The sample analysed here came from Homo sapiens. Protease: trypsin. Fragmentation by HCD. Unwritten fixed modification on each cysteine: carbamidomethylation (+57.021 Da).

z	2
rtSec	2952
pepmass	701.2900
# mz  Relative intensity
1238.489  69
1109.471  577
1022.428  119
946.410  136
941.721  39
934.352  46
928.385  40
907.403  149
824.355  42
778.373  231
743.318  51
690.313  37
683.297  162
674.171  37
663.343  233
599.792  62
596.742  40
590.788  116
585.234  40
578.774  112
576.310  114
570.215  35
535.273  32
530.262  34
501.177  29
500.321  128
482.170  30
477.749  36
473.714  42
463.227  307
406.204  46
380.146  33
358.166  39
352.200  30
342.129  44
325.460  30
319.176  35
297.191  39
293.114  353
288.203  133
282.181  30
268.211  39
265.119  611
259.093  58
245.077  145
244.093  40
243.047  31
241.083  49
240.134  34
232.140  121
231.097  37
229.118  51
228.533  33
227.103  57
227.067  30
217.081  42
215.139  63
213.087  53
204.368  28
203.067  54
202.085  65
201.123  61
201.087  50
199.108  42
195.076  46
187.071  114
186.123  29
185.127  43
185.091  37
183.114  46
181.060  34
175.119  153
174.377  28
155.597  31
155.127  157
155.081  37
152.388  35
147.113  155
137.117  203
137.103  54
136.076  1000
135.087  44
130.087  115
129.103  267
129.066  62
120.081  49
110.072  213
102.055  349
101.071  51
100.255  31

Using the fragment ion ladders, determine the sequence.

Taking the precursor at m/z 701.2900 with its charge of 2+, we get a neutral mass of 1400.565 Da.

y ladder (C-terminus first), start = water + proton (19.018):
y1 175.119: +156.101 = R
y2 232.140: +57.021 = G
y3 319.176: +87.036 = S
y4 406.204: +87.028 = S
y5 463.227: +57.023 = G
y6 576.310: +113.083 = L/I
y7 663.343: +87.033 = S
y8 778.373: +115.030 = D
y9 907.403: +129.030 = E
y10 1022.428: +115.025 = D
y11 1109.471: +87.043 = S
Step from the last y ion to MH+: 292.10 = a gap that fits E + Y (order open)

b series, read from the N-terminus, starting from a proton (1.007):
b2 293.114: +292.107 = a gap that fits E + Y (order open)
b3 380.146: +87.032 = S

Sequence with mass gaps: <gap 292.107>SDEDSLGSSGR. I and L are not distinguished.

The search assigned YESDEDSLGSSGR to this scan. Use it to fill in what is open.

Gap 292.107 -> YE (292.106)
Total: 1400.569 Da calculated, 1400.565 Da from the precursor.

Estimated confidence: high, 99%
What each peak is: 175.12 is y1 | 232.14 is y2 | 319.18 is y3 | 406.20 is y4 | 463.23 is y5 | 576.31 is y6 | 663.34 is y7 | 778.37 is y8 | 907.40 is y9 | 1022.43 is y10 | 1109.47 is y11 | 293.11 is b2 | 380.15 is b3 | 265.12 is a2 | 183.11 is int(SL-H2O) | 201.12 is int(SL) | 203.07 is int(SD) | 217.08 is int(ES) | 227.07 is int(DE-H2O) | 245.08 is int(DE) | 102.06 is immonium E | 136.08 is immonium Y